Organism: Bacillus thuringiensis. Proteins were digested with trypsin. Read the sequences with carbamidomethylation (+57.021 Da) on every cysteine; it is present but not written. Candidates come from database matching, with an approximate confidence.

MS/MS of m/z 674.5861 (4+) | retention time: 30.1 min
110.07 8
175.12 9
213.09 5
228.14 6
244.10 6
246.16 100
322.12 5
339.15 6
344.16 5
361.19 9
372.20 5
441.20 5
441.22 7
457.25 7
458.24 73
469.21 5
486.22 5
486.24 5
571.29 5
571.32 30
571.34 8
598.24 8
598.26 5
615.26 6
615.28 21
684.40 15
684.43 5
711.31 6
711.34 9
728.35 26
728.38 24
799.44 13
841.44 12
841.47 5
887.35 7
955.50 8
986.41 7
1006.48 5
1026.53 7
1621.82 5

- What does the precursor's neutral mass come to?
  The neutral mass is 2694.315 Da, from (m/z − 1.00728) × 4.

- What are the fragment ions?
  - y(1) +R, 175.12
- y(2) +A, 246.16
- y(3) +D, 361.19
- y(4) +P, 458.24
- y(5) +L, 571.32
- y(6) +L, 684.40
- y(7) +D, 799.44
- b(3) +KNE, 372.20
- b(4) +N, 486.24
- b(5) +E, 615.28
- b(6) +I, 728.35
- b(7) +I, 841.44
- b(8) +N, 955.50
- b(9) +A, 1026.53
- b(15), 1621.82
- b(18)++ +QM[Oxidation]D, 1006.48
- y(3)-NH3, 344.16
- y(4)-NH3, 441.20
- b(4)-NH3, 469.21
- b(5)-NH3, 598.24
- b(6)-NH3, 711.34
- int IN, 228.14
- imm(H), 110.07

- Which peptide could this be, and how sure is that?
  #1 KNENEIINAVSNHSAQM[Oxidation]DLLPDAR (prob. 98%)